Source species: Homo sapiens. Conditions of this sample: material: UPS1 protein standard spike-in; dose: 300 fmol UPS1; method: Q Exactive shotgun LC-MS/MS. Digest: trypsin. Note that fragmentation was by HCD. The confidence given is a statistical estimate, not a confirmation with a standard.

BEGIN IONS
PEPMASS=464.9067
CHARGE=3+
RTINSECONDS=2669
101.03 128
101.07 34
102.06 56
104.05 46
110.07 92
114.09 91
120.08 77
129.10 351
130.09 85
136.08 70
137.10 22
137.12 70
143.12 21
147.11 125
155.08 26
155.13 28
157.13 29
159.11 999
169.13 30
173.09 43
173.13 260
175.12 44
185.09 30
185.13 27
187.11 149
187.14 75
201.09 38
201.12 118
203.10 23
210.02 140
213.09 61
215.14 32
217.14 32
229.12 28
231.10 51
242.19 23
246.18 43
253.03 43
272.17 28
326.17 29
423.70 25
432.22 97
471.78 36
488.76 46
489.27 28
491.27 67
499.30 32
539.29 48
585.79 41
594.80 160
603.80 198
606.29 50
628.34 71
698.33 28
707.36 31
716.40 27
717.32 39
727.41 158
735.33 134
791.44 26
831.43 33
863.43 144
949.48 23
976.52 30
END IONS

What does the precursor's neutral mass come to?
1391.698 Da; that is (m/z − 1.00728) times 3.

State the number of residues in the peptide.
12 residues long.

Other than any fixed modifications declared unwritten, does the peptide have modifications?
No, none.

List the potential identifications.
SVETIKEDMNVK
Confidence: very strong, 99%

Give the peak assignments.
imm E at 102.06, imm M at 104.05, y1-H2O+ at 129.10, y1-NH3+ at 130.09, y1+ at 147.11, a2+ at 159.11, b2+ at 187.11, internal TI-CO at 187.14, internal VE-CO at 201.12, internal ET-CO at 203.10, internal ET-H2O at 213.09, internal TI at 215.14, internal VE at 229.12, internal ET at 231.10, internal IK at 242.19, y2+ at 246.18, y7-NH3++ at 423.70, y7++ at 432.22, y8++ at 488.76, y4+ at 491.27, y9++ at 539.29, y10-H2O++ at 594.80, y10++ at 603.80, y5+ at 606.29, y6-H2O+ at 717.32, y6+ at 735.33, y7+ at 863.43, y8+ at 976.52

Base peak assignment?
You are looking at a2+ at m/z 159.11, which corresponds to the first 2 residues (SV), charge 1+, minus CO.

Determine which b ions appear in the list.
b2.

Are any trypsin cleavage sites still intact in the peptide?
1 altogether: after K6.

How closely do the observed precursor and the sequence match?
Referenced to the computed m/z of 464.9062, the error is +1.2 ppm.